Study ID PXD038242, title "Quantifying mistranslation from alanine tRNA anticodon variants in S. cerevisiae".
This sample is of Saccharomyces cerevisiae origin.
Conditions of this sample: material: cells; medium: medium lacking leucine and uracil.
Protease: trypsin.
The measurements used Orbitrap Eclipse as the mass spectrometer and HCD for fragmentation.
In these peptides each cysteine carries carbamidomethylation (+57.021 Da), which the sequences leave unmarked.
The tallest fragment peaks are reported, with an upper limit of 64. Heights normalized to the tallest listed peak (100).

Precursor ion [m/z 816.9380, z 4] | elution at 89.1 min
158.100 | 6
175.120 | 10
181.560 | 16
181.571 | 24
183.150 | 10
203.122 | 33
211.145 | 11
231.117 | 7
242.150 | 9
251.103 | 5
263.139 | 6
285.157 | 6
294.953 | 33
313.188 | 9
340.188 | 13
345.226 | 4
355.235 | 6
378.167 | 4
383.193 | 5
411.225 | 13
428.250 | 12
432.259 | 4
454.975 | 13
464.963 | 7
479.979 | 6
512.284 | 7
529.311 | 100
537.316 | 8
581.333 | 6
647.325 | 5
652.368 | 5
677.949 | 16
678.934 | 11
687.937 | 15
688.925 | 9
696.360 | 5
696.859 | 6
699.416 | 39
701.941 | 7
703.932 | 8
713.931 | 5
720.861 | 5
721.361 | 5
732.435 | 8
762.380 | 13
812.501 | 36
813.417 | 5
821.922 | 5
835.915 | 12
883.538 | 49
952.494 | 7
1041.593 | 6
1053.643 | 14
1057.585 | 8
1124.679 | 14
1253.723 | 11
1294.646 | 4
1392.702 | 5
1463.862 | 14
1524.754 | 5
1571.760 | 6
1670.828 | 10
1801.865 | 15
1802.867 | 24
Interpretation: MVGDSLIVHDATK(ac)NFMPLEAK(ac)ALK(ac)PSGIR (prob. 75%); else something else (prob. 25%)
Measured neutral mass: 3263.723 Da
Matched peaks: {"y1": 175.120, "int. PL-28": 183.150, "a2": 203.122, "int. PL": 211.145, "b2": 231.117, "int. AK(ac)": 242.150, "int. K(ac)N": 285.157, "int. AK(ac)A": 313.188, "int. PLE": 340.188, "y3": 345.226, "int. K(ac)AL": 355.235, "int. PLEA": 411.225, "y4": 432.259, "y5-17": 512.284, "y5": 529.311, "y15^3": 581.333, "int. PLEAK(ac)A": 652.368, "b13-18^2": 696.360, "b13-18^2 13C": 696.859, "y6": 699.416, "y13^2": 732.435, "b14^2": 762.380, "y7": 812.501, "b15^2": 835.915, "y8": 883.538, "b9": 952.494, "y9": 1053.643, "y10": 1124.679, "y11": 1253.723, "y13": 1463.862, "b15": 1670.828, "b16": 1801.865, "b16 13C": 1802.867}